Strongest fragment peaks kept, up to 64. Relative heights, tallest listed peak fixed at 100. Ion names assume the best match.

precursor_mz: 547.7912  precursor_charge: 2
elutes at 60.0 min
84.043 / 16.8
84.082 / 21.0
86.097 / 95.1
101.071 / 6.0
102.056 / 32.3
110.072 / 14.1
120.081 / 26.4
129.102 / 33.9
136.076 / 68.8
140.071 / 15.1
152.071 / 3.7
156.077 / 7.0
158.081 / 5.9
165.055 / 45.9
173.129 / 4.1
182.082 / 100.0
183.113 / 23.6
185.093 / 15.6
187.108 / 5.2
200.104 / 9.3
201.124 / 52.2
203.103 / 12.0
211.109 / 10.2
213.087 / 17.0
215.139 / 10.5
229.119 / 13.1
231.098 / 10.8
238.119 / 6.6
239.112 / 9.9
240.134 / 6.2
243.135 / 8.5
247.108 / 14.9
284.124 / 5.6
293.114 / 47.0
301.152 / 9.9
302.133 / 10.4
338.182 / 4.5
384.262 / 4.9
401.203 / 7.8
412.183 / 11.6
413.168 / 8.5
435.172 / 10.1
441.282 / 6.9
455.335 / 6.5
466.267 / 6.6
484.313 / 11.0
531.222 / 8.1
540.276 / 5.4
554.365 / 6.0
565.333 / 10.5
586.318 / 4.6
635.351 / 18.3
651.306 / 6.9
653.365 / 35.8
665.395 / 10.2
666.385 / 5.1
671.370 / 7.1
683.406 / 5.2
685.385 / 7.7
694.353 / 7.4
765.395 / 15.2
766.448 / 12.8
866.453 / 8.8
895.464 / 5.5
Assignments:
84.04: imm E-H2O
84.08: imm K-NH3
86.10: imm L/I
101.07: imm Q
102.06: a1
136.08: imm Y
182.08: y1
200.10: internal-AQ
203.10: a2
213.09: b2-H2O
215.14: internal-LE-CO
231.10: b2
243.14: internal-LE
284.12: b3-H2O
293.11: y2-H2O
301.15: internal-TAQ
302.13: b3
412.18: b4-H2O
413.17: b4-NH3
441.28: internal-AQKL
484.31: internal-KLLE
540.28: b5-H2O
653.37: b6-H2O
665.40: y5
671.37: b6
766.45: b7-H2O
Match: ETAQKLLEY
ID confidence: confident, 99%
Modified residues: none | Theoretical neutral mass: 1093.5655 Da | Precursor mass error: +2.1 ppm | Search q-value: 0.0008 | Source protein: Adenylate kinase 8 (AK8, Q96MA6) | Residues: 214-222 | Taxon: Homo sapiens | Residues the ladder does not order: E1-T2, K5-L6, L7-E8

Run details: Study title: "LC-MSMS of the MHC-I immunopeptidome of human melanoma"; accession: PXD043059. Sample species: Homo sapiens. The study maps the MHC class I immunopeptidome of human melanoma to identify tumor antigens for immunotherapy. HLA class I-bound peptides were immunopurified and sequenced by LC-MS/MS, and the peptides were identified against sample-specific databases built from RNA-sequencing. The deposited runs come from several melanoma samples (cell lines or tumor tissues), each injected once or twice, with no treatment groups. Experimental condition: extract: MHC class I immunoprecipitated peptides. The peptides were analyzed without enzymatic digestion. Source instrument: orbitrap.